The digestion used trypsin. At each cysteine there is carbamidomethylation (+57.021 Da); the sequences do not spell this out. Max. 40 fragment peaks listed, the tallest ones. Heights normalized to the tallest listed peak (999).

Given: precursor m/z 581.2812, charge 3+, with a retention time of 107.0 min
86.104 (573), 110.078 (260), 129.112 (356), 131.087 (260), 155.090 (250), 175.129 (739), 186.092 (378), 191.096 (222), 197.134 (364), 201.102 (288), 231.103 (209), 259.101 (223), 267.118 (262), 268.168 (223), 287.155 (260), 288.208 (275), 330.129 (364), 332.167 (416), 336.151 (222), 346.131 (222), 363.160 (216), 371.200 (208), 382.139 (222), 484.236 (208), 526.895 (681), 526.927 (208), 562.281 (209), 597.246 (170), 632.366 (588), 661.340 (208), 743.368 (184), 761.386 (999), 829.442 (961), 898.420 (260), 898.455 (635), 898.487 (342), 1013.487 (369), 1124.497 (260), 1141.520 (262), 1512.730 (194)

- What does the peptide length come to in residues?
  A total of 15 residues.

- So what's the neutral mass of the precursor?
  (m/z − 1.00728) × 3 = 1740.822 Da.

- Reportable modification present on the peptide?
  The answer is no.

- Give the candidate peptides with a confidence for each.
  ASAEEIQDHECAILR
Probability: 0.99

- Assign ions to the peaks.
  761.386: y(6)+; 898.455: y(7)+; 632.366: y(5)+; 1013.487: y(8)+; 330.129: int AEE; 288.208: y(2)+; 1141.520: y(9)+; 1124.497: y(9)-NH3+; 382.139: int DHE; 1512.730: y(12)+

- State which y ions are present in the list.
  y2, y5, y6, y7, y8, y9 and y12.

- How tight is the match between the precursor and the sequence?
  The calculated m/z comes out at 581.2773, for an error of +6.7 ppm.

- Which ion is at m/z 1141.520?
  m/z 1141.520 represents y(9)+, namely the last 9 residues (QDHECAILR), charge 1+.

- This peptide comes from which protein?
  CDP-diacylglycerol pyrophosphatase (cdh, Q9ZKX9, Helicobacter pylori), residues 230 to 244.